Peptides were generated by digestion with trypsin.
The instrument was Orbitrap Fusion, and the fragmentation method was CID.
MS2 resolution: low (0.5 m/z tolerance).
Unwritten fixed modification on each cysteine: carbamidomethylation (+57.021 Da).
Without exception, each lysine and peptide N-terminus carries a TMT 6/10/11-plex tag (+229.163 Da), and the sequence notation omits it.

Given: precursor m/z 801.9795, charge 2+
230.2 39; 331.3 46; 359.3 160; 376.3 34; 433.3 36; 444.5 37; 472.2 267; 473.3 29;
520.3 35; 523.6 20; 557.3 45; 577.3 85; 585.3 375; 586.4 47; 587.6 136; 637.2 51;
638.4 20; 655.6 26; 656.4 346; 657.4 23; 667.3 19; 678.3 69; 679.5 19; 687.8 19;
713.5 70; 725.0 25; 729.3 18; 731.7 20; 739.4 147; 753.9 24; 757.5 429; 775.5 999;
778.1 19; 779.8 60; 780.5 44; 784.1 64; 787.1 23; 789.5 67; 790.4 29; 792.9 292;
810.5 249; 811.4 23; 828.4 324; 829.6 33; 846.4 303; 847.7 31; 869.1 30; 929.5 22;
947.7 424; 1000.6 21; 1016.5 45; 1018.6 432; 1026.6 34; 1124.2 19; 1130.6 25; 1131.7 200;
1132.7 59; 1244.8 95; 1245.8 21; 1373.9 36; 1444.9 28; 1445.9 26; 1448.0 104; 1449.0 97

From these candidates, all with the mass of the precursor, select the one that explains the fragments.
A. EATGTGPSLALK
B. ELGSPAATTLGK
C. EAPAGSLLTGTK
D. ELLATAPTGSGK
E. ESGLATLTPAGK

D, ELLATAPTGSGK. b and y ions matched: 4 for A, 8 for B, 5 for C, 18 for D and 5 for E.

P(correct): 0.99
Fragment annotation:
m/z 331.3: a1
m/z 359.3: b1
m/z 376.3: y1
m/z 433.3: y2
m/z 444.5: a2
m/z 472.2: b2
m/z 473.3: b2 isotope
m/z 520.3: y3
m/z 577.3: y4
m/z 585.3: b3
m/z 586.4: b3 isotope
m/z 656.4: b4
m/z 657.4: b4 isotope
m/z 678.3: y5
m/z 679.5: y5 isotope
m/z 739.4: b5-H2O
m/z 757.5: b5
m/z 775.5: y6
m/z 792.9: precursor-H2O++
m/z 810.5: b6-H2O
m/z 811.4: b6-H2O isotope
m/z 828.4: b6
m/z 846.4: y7
m/z 929.5: y8-H2O
m/z 947.7: y8
m/z 1000.6: y9-H2O
m/z 1018.6: y9
m/z 1026.6: b8
m/z 1131.7: y10
m/z 1132.7: y10 isotope
m/z 1244.8: y11
m/z 1245.8: y11 isotope